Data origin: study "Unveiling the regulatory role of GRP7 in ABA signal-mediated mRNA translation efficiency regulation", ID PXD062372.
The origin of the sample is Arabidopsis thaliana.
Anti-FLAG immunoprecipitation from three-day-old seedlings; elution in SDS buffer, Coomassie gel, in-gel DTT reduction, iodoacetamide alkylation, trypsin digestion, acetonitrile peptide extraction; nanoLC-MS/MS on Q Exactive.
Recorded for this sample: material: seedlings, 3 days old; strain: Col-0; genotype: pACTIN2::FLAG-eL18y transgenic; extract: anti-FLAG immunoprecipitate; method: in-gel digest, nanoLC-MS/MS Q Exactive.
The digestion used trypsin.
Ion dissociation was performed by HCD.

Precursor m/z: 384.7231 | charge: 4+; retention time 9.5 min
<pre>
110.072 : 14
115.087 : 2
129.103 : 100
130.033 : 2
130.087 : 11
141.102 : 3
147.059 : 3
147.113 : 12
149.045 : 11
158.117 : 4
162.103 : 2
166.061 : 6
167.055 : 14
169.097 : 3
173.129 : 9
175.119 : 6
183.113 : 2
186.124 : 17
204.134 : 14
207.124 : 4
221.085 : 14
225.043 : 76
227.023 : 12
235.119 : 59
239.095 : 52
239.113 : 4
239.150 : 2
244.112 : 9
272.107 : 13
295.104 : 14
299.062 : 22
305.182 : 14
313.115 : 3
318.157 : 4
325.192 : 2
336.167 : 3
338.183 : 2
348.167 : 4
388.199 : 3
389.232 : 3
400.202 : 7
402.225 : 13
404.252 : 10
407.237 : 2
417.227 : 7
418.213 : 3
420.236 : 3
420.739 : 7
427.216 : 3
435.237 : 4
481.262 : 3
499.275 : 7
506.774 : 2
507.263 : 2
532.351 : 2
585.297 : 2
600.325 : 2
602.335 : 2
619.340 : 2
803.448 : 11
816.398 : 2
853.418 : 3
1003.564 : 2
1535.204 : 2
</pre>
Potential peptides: {"IGKPHTVPC(+71.04)KVTGK": "likely, 75%"}
Observed mass: 1534.863 Da
Fragment annotation: imm(H) (110.072); y1-18 (129.103); y1-17 (130.087); b3-18^2 (141.102); y1 (147.113); y2-18 (186.124); y2 (204.134); y3 (305.182); y7^2 (402.225); y4 (404.252); b8-17^2 (407.237); y5 (532.351); y11^2 (619.340); y7 (803.448); y9 (1003.564)